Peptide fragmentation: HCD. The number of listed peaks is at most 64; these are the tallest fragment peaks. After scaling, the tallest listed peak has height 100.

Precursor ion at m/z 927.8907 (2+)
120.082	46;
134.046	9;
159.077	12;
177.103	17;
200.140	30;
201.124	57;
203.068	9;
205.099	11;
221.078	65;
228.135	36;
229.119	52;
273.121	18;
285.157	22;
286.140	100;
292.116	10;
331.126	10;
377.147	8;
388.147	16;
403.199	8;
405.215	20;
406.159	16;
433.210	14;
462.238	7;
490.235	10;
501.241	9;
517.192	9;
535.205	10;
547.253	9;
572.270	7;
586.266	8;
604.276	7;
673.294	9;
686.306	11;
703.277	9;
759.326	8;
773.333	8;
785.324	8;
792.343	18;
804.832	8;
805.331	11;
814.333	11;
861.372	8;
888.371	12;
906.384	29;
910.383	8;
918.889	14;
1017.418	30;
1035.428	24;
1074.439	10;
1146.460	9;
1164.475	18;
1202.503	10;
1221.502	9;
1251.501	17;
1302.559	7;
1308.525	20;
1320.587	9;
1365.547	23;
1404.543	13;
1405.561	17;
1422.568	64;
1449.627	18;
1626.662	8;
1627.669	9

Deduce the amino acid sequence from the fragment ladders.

A neutral mass of 1853.767 Da follows from the precursor at m/z 927.8907 with charge 2+.

From a start of water plus a proton (19.018), the y ions read from the C-terminal end:
y1 134.046: +115.028 = D
y2 221.078: +87.032 = S
y3 292.116: +71.038 = A
y? 406.159: +114.043 = a mass that would fit N, or G + G
y? 535.205: +129.046 = E
y? 792.343: +257.138 = a gap that fits E + K, or R + T (order open)
y? 906.384: +114.041 = N
y? 1035.428: +129.044 = E
y? 1164.475: +129.047 = E
y? 1251.501: +87.026 = S
y? 1308.525: +57.024 = G
y? 1365.547: +57.022 = G
y? 1422.568: +57.021 = G
y? 1626.662: +204.094 = a gap that fits F + G (order open)
Remainder from the last y ion to MH+: 228.11 = a gap that fits D + L/I, or E + V, or M + P (order open)

The b ladder begins at 1.007 (a proton) and is read from the N-terminus:
b2 229.119: +228.112 = a gap that fits D + L/I, or E + V, or M + P (order open)
b3 286.140: +57.021 = G
b4 433.210: +147.070 = F
b5 490.235: +57.025 = G
b6 547.253: +57.018 = G
b7 604.276: +57.023 = G
b? 1320.587: +716.311 = an unassigned stretch
b? 1449.627: +129.040 = E

The steps fix <228.112>GFGGGSEEN<257.138>E<114.043>ASD, where a mass stands for residues that they leave open.

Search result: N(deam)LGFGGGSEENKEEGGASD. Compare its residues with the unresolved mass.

N(deam)L weighs 228.111, for the gap of 228.112.
KE weighs 257.138, for the gap of 257.138.
GG weighs 114.043, for the gap of 114.043.
Its calculated mass is 1853.755 Da, and the precursor gives 1853.767.

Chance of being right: 99%
Peak annotations: 120.082 (Imm-F) | 134.046 (y1) | 159.077 (internal AS) | 177.103 (internal GF-CO) | 201.124 (a2) | 203.068 (y2-H2O) | 205.099 (internal GF) | 221.078 (y2) | 229.119 (b2) | 273.121 (internal GGAS) | 286.140 (b3) | 292.116 (y3) | 331.126 (y4-H2O) | 388.147 (y5-H2O) | 405.215 (a4) | 406.159 (y5) | 433.210 (b4) | 462.238 (a5) | 490.235 (b5) | 517.192 (y6-H2O) | 535.205 (y6) | 547.253 (b6) | 586.266 (b7-H2O) | 604.276 (b7) | 673.294 (b8-H2O) | 703.277 (y15-NH3^2) | 773.333 (b16-H2O^2) | 785.324 (y16^2) | 792.343 (y8) | 804.832 (y17-H2O^2) | 805.331 (y17-H2O^2 iso1) | 861.372 (b18^2) | 888.371 (y9-H2O) | 906.384 (y9) | 918.889 (parent-H2O^2) | 1017.418 (y10-H2O) | 1035.428 (y10) | 1146.460 (y11-H2O) | 1164.475 (y11) | 1251.501 (y12) | 1302.559 (b13-H2O) | 1308.525 (y13) | 1320.587 (b13) | 1365.547 (y14) | 1422.568 (y15) | 1449.627 (b14) | 1626.662 (y17) | 1627.669 (y17 iso1)